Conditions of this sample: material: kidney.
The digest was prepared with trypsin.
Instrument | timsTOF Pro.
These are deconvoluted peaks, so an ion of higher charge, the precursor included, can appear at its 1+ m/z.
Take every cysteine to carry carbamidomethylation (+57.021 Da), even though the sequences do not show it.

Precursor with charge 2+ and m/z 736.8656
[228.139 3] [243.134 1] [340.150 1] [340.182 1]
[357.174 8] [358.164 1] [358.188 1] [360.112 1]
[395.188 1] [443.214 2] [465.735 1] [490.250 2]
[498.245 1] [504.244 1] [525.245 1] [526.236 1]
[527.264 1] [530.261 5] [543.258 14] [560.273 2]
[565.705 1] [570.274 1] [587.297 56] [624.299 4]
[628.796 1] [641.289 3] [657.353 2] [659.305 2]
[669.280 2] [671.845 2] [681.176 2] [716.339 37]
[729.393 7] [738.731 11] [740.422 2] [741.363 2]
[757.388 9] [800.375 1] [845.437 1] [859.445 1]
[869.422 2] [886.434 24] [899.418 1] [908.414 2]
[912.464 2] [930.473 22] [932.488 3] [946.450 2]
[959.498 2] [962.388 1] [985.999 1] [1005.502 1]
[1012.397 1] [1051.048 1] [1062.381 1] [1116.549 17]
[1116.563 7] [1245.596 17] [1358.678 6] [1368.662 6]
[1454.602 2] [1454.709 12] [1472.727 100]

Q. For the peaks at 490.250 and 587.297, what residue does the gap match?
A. The spacing of 97.047 matches proline (P), whose residue mass is 97.053.

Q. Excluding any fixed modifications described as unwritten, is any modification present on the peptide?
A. Modified: yes (hydroxyisobutyrylation on K5).

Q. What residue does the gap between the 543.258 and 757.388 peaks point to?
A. Between the peaks lies a gap of 214.130, matching lysine (K) with hydroxyisobutyrylation, for which the residue mass is 214.132.

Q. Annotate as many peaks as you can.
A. 243.13 (internal-LE); 340.15 (b3-NH3); 357.17 (b3); 465.74 (y7++); 490.25 (y4); 525.25 (b4-H2O); 526.24 (b4-NH3); 530.26 (internal-EWK[hydroxyisobutyryl]); 543.26 (b4); 570.27 (y5-NH3); 587.30 (y5); 641.29 (b10-NH3++); 659.31 (internal-EWK[hydroxyisobutyryl]E); 716.34 (y6); 729.39 (a5); 757.39 (b5); 886.43 (b6); 912.46 (y7-H2O); 930.47 (y7); 1116.55 (y8); 1245.60 (y9); 1358.68 (y10); 1472.73 (parent)

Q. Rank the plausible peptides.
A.
- NLEWK[hydroxyisobutyryl]EPPSMR 0.90